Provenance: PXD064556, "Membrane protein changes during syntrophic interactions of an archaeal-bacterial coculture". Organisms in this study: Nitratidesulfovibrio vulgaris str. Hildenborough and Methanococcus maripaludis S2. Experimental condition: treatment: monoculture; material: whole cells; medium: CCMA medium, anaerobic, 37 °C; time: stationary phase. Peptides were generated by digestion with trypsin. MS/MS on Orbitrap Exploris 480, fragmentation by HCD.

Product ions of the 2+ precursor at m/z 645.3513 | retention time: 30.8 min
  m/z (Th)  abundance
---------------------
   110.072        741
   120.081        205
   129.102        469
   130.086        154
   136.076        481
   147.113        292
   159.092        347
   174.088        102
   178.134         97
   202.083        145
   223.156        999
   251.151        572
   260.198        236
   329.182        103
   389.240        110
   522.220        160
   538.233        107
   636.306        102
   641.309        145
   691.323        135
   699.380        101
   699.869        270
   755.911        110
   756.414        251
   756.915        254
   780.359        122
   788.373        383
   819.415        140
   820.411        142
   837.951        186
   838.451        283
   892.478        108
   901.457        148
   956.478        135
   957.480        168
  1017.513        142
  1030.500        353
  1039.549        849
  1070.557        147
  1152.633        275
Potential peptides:
  HIFENFIEIK (prob. 0.99)
Modifications: none; Molecular formula: C62H92N14O16; Calculated mass: 1288.6816 Da; Share of listed intensity explained: 60%; From protein: Glutamine synthetase (glnA, O59648); Position in protein: 415-424; Organism: Methanococcus maripaludis; Observed mass: 1288.688 Da; Residues whose order the peaks leave open: E4-N5
Assigned peaks:
110.072  immonium H
120.081  immonium F
129.102  y1-H2O+
130.086  y1-NH3+
147.113  y1+
223.156  a2+
251.151  b2+
260.198  y2+
389.240  y3+
538.233  FENF internal
641.309  b5+
788.373  b6+
892.478  y7+
901.457  b7+
1030.500  b8+
1039.549  y8+
1152.633  y9+